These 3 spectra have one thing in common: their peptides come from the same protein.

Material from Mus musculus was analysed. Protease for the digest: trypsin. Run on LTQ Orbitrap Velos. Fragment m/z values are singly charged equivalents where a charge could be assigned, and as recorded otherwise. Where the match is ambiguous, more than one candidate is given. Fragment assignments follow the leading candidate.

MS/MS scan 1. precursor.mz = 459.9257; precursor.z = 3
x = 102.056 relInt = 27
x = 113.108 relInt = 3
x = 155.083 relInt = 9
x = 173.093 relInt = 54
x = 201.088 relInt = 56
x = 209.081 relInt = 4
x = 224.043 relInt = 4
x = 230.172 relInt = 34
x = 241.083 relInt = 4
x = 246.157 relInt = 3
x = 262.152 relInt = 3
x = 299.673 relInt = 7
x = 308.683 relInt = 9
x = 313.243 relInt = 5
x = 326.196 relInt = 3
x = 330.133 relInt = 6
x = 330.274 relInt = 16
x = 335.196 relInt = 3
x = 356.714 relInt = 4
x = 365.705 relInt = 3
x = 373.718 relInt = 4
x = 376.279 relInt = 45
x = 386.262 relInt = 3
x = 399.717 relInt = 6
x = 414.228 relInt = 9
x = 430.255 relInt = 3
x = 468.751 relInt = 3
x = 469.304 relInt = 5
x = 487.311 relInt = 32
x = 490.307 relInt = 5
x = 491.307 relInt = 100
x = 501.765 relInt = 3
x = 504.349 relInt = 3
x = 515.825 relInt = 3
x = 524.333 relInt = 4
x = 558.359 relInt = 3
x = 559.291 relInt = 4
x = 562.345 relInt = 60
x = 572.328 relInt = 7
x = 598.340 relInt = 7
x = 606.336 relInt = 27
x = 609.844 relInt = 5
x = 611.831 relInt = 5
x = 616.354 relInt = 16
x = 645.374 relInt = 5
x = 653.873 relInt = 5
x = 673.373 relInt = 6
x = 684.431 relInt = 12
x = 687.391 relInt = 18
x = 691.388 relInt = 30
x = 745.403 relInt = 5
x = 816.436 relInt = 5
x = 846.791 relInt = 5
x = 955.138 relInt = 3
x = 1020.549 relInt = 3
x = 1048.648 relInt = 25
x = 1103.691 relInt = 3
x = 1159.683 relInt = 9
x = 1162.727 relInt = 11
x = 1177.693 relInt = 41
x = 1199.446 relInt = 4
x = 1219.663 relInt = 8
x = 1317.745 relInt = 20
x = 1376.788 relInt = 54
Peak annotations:
  102.06 Imm-E
  173.09 a_2+
  201.09 b_2+
  230.17 tag ion
  246.16 y_2++
  330.13 b_3+
  335.20 b_4-H2O++
  376.28 y_1+
  399.72 b_5-H2O++
  469.30 internal EK(+229.16)-H2O
  487.31 internal EK(+229.16)
  491.31 y_2+
  515.83 y_5-H2O++
  562.35 y_3+
  616.35 internal EEK(+229.16)
  653.87 y_7++
  673.37 y_4-H2O+
  687.39 b_4+
  691.39 y_4+
  745.40 internal EEK(+229.16)E
  816.44 b_5+
  1048.65 y_5+
  1159.68 y_6-H2O+
  1177.69 y_6+
Best candidate: AEEK(+229.16)EADK(+229.16), very strong

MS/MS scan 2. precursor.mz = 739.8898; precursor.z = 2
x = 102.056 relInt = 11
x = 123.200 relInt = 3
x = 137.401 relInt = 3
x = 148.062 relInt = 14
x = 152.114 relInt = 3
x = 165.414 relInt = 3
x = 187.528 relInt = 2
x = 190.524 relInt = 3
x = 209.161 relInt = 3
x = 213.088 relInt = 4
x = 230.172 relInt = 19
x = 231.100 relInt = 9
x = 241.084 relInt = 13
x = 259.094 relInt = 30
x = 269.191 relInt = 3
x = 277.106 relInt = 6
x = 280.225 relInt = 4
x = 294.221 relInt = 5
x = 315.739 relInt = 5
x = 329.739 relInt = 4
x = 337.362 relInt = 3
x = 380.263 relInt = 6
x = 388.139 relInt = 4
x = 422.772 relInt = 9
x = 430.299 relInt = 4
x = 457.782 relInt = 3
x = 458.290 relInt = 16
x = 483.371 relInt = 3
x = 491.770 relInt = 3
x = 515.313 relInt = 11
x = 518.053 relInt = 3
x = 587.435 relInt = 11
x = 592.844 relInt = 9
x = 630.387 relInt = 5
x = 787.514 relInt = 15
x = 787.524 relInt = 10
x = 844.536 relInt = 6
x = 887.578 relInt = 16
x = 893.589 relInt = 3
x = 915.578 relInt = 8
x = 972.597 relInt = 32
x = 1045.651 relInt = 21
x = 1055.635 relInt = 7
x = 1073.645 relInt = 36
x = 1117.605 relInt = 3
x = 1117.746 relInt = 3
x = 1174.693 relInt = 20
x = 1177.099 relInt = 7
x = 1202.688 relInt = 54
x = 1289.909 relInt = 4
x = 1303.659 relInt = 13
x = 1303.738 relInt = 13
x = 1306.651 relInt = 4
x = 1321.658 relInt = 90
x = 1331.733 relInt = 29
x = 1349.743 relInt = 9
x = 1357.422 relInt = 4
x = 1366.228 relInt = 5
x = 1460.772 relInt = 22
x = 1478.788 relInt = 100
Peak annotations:
  102.06 Imm-E
  148.06 y_1+
  230.17 tag ion
  259.09 y_2-H2O+
  277.11 y_2+
  388.14 y_3-H2O+
  458.29 b_5++
  587.44 b_1+
  592.84 b_8-H2O++
  787.51 b_3+
  844.54 b_4+
  887.58 a_5+
  915.58 b_5+
  972.60 b_6+
  1045.65 a_7+
  1055.64 b_7-H2O+
  1073.65 b_7+
  1174.69 a_8+
  1202.69 b_8+
  1303.74 a_9+
  1331.73 b_9+
  1478.79 prec+
Best candidate: (+229.16)-K(+229.16)AEGAGTEEE, very strong

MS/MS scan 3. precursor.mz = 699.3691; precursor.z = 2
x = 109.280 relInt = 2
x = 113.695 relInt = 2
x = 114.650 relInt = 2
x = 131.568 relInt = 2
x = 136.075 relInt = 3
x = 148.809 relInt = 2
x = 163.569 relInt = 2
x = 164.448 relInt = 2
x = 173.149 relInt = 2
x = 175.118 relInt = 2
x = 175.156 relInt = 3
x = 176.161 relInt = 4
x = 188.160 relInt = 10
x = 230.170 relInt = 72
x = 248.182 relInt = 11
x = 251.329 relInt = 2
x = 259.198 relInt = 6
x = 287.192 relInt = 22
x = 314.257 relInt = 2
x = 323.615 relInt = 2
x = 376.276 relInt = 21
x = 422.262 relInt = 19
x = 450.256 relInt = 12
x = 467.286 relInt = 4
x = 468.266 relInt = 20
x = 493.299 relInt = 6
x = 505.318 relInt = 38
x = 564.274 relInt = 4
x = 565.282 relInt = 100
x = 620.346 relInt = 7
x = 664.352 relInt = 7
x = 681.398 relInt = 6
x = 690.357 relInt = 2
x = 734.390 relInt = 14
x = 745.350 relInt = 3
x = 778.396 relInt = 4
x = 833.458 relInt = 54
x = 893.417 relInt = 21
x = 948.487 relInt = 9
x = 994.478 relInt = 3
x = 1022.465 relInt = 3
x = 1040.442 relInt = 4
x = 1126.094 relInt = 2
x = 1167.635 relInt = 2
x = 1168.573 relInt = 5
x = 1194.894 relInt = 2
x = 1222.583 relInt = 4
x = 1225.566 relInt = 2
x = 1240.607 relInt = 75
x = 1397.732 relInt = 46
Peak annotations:
  136.08 Imm-Y
  230.17 tag ion
  259.20 a_1+
  287.19 b_1+
  376.28 y_1+
  422.26 a_2+
  450.26 b_2+
  505.32 y_2+
  565.28 b_3+
  620.35 y_3+
  664.35 b_4+
  734.39 y_4+
  778.40 b_5+
  833.46 y_5+
  893.42 b_6+
  948.49 y_6+
  1022.47 b_7+
  1397.73 prec+
Best candidate: (+229.16)-GYN(+0.98)VNDEK(+229.16), very strong

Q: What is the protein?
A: Brain acid soluble protein 1 (Basp1, Q91XV3).

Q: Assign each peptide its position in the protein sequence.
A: GYNVNDEK (11-18), KAEGAGTEEE (25-34), AEEKEADK (69-76).

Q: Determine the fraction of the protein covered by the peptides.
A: 26 of 226 residues, which is 12%.